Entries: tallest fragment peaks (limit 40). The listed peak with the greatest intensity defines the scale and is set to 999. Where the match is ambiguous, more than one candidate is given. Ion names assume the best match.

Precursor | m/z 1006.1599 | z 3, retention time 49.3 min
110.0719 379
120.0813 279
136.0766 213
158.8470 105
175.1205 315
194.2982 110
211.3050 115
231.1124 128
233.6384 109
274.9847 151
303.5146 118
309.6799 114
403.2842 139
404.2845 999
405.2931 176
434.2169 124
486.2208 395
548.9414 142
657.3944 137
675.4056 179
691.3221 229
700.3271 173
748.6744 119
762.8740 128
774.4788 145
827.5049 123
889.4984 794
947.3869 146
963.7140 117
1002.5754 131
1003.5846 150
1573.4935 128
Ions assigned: y1+ = 175.12; y3+ = 434.22; y5+ = 700.33; y7+ = 947.39; b1+ = 404.28; b4+ = 675.41; b5+ = 774.48; b6+ = 889.50; b7+ = 1002.58; b4-H2O+ = 657.39; int(PSSVD) = 486.22; immonium H = 110.07; immonium F = 120.08; immonium Y = 136.08; b7+ M+1 = 1003.58
Sequence: (+304.21)-VPSSVDIFTAYNETLQC(+57.02)SHEC(+57.02)VR
Match confidence: 0.90
Modified residues: a TMTpro tag on the N-terminus, carbamidomethylation on C17 and carbamidomethylation on C21
Monoisotopic mass: 3015.4391 Da
Mass error: +6.2 ppm
Protein: Adherens junction-associated protein 1 (Ajap1, A2ALI5)
Taxon: Mus musculus

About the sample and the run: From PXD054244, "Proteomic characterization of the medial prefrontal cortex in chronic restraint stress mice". The sample derives from Mus musculus. Conditions of this sample: material: medial prefrontal cortex. The enzyme used for digestion was trypsin. Mass spectrometer: Orbitrap Fusion Lumos.